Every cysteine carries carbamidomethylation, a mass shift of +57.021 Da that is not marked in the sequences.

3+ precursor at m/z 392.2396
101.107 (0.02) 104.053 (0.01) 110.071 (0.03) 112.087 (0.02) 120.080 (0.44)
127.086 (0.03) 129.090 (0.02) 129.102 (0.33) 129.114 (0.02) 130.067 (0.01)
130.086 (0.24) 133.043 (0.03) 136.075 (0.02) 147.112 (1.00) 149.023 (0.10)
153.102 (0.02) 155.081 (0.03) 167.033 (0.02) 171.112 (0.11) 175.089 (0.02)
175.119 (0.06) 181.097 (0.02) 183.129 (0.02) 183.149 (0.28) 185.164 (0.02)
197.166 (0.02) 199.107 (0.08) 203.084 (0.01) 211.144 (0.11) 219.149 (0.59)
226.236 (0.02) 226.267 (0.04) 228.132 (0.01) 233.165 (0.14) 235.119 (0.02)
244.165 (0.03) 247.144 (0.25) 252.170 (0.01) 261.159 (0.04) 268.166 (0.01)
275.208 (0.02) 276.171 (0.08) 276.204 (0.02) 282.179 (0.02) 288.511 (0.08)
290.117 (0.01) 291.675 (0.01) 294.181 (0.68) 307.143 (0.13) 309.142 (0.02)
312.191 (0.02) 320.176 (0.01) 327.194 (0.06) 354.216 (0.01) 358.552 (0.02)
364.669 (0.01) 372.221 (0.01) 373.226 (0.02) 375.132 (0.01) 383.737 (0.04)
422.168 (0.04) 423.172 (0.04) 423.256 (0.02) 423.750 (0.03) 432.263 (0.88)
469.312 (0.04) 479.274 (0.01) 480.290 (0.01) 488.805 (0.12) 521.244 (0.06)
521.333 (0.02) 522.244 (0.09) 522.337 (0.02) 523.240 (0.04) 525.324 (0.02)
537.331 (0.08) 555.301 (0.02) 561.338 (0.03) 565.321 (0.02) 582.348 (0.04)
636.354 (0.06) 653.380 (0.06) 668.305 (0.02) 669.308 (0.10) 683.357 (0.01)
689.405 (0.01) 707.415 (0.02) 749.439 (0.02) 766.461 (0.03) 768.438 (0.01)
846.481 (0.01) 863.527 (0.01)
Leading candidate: TPLPLAGPPRR (confidence 99%)
Modified residues: none
Calculated mass: 1173.6982 Da
Protein match: Butyrophilin subfamily 1 member A1 (BTN1A1, Q13410)
Residues: 411-421
Species: Homo sapiens
Marked peaks: 175.119 [y1+], 525.324 [y4+], 582.348 [y5+], 291.675 [y5++], 653.380 [y6+], 327.194 [y6++], 766.461 [y7+], 383.737 [y7++], 863.527 [y8+], 432.263 [y8++], 288.511 [y8+++], 488.805 [y9++], 537.331 [y10++], 199.107 [b2+], 312.191 [b3+], 565.321 [y5-NH3+], 636.354 [y6-NH3+], 749.439 [y7-NH3+], 423.750 [y8-NH3++], 480.290 [y9-NH3++], 181.097 [b2-H2O+], 294.181 [b3-H2O+], 171.112 [a2+], 282.179 [internal PLA], 112.087 [Imm-R-NH3], 129.114 [Imm-R]

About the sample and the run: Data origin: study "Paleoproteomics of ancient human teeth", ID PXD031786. The biological source of the sample is Homo sapiens. Protein cleavage by trypsin. The instrument in this experiment was Orbitrap Exploris 480.